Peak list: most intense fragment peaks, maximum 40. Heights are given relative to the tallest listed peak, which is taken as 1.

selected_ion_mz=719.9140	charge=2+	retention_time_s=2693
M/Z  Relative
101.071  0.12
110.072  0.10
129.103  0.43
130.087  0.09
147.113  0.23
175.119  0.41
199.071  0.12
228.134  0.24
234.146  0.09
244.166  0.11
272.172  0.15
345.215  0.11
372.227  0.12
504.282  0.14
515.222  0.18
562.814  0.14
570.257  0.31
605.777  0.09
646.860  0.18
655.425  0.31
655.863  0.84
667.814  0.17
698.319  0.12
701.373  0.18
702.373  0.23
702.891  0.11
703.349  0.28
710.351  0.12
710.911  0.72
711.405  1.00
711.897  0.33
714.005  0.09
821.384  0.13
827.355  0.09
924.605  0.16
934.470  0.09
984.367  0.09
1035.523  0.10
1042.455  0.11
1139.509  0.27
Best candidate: QRDDILINRPAK
Assignment confidence: strong
PTMs: none; Elemental formula: C61H107N21O19; Calculated mass: 1437.8052 Da; Precursor error: +5.7 ppm; Cleavages seen: 3 of 11; Source protein: U3 small nucleolar RNA-associated protein 15 homolog (UTP15, Q8TED0); Protein's organism: Homo sapiens; Neutral mass: 1437.813 Da; Order taken from the database: Q1-D4, I5-R9, P10-A11
Explained peaks:
ion	m/z
y1	147.113
y8	924.605
b4	515.222
b9++	562.814
b11++	646.860
y1-H2O	129.103
y1-NH3	130.087
a1	101.071
precursor-H2O++	710.911
precursor-NH3++	711.405

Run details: Material from Homo sapiens was analysed. Sample details: material: anti-Flag immunoprecipitate from whole-cell lysate; extract: Flag affinity pull-down, SDS-PAGE gel bands. Peptides were produced with trypsin as the protease. MS instrument: Q Exactive HF | fragmentation: HCD.